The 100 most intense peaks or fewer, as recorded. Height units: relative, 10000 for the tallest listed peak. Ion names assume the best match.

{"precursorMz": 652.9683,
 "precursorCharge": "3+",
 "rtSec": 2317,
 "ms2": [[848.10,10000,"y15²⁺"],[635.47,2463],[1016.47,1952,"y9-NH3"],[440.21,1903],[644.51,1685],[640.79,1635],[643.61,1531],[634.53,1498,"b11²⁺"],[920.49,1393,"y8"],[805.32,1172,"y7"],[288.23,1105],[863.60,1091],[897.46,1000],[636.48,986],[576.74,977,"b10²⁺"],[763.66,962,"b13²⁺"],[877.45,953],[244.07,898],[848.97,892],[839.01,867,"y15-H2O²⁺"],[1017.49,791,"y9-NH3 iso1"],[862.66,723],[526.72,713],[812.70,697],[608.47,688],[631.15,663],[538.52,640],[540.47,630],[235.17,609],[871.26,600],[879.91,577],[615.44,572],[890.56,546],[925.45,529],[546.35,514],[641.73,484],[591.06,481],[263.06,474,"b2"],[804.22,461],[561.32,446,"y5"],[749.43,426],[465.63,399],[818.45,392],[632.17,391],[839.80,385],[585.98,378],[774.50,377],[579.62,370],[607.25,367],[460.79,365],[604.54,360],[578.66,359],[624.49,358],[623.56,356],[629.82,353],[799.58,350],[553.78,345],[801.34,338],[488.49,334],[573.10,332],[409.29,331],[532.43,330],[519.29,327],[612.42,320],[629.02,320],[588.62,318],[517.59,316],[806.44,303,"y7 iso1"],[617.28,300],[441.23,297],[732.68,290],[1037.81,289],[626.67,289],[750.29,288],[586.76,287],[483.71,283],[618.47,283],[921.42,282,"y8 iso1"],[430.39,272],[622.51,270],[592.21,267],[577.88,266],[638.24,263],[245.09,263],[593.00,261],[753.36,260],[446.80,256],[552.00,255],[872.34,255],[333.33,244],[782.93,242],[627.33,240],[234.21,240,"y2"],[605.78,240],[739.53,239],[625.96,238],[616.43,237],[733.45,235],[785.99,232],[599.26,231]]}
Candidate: YVSDKEDSLDDEEVVSK
Estimated confidence: 0.99
Other possibilities: none
Formula: C82H129N19O36 | Theoretical neutral mass: 1955.8848 Da | Mass error: -0.9 ppm | Explained intensity: 33% | Bonds covered: 7 of 16 | Order not fixed by the main ion series: Y1-V2, S3-L9, S16-K17

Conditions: This sample is of Clostridioides difficile 050-P50-2011 origin. Recorded for this sample: material: cells (cytoplasmic proteome); genotype: wild type; treatment: low iron; dose: 0.2 µM iron; time: exponential growth phase; medium: Clostridium difficile minimal medium (CDMM). Protein digestion was performed with trypsin. Setup: LTQ Orbitrap Elite, CID. MS2 resolution: low (0.5 m/z tolerance).